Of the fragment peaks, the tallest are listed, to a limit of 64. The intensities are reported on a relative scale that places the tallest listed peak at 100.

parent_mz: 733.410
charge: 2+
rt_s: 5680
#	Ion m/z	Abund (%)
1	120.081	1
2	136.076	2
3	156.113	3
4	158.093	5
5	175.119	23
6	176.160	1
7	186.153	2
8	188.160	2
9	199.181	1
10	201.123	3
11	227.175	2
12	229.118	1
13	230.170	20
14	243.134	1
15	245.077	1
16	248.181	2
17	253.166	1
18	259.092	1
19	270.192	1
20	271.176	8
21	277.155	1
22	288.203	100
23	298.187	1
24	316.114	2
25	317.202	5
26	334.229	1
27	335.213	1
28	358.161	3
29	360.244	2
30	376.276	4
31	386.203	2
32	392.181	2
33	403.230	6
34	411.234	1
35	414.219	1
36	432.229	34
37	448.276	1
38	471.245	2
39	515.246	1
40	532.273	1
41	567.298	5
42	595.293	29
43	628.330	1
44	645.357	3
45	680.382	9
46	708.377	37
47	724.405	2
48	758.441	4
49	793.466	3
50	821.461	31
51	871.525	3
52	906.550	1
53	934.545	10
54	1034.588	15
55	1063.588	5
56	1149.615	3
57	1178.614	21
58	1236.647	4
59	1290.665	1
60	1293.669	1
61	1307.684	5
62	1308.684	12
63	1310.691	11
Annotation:
175.119  y1 +R
288.203  y2 +L
403.230  y3 +D
532.273  y4 +E
645.357  y5 +L
758.441  y6 +L
871.525  y7 +I
1034.588  y8 +Y
1149.615  y9 +D
317.202  b1 +[+229.1629]-S
432.229  b2 +D
595.293  b3 +Y
708.377  b4 +I
821.461  b5 +L
934.545  b6 +L
1063.588  b7 +E
1178.614  b8 +D
158.093  y1-NH3
270.192  y2-H2O
271.176  y2-NH3
386.203  y3-NH3
515.246  y4-NH3
628.330  y5-NH3
414.219  b2-H2O
567.298  a3
680.382  a4
793.466  a5
906.550  a6
724.405  p-H2O++
199.181  int. IL-CO
201.123  int. DL-CO
227.175  int. IL
229.118  int. DL
243.134  int. LE
245.077  int. ED
277.155  int. YI
358.161  int. LED
392.181  int. DYI
471.245  int. LLED
136.076  Y immonium
230.170  tag ion
Candidate peptides:
  [+229.1629]-SDYILLEDLR - 99%
Mods: a TMT 6/10/11-plex tag on the N-terminus; Calculated mass: 1464.8027 Da; Bond coverage: 9 of 9; Residues the ladder does not order: none

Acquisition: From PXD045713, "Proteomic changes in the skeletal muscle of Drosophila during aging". organism=Drosophila melanogaster. Sample conditions: run type: fraction series; strain: w1118; material: thorax (skeletal muscle), male; mixed conditions: age 1 week and 8 weeks; fraction: 13. The digestion used trypsin. The measurements used Orbitrap Fusion as the mass spectrometer and HCD for fragmentation.